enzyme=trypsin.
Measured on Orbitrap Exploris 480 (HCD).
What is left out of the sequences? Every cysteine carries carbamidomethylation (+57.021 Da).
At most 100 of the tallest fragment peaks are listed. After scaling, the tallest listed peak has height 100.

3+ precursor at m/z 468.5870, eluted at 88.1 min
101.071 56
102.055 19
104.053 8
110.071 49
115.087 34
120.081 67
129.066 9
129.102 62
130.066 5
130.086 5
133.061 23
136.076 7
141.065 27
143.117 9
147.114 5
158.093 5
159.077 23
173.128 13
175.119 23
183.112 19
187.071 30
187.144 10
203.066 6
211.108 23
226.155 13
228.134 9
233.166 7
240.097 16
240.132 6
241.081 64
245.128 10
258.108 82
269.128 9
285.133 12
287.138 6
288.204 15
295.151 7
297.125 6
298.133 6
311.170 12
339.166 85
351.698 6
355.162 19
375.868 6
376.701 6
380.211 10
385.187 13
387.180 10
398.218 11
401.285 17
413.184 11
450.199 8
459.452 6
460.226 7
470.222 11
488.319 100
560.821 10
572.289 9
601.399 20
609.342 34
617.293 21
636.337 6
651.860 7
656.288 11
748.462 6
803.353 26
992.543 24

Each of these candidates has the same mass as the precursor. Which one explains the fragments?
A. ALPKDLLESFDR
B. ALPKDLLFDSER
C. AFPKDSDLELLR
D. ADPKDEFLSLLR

Chosen: D (ADPKDEFLSLLR). b and y ion matches: 1 for A, 1 for B, 3 for C and 12 for D.

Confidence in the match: 99%
Interpreted peaks: 175.119 -> y1 | 288.204 -> y2 | 401.285 -> y3 | 488.319 -> y4 | 601.399 -> y5 | 748.462 -> y6 | 992.543 -> y8 | 560.821 -> y9++ | 609.342 -> y10++ | 187.071 -> b2 | 656.288 -> b6 | 803.353 -> b7 | 158.093 -> y1-NH3 | 159.077 -> a2 | 470.222 -> int PKDE | 617.293 -> int PKDEF | 102.055 -> imm(E) | 120.081 -> imm(F)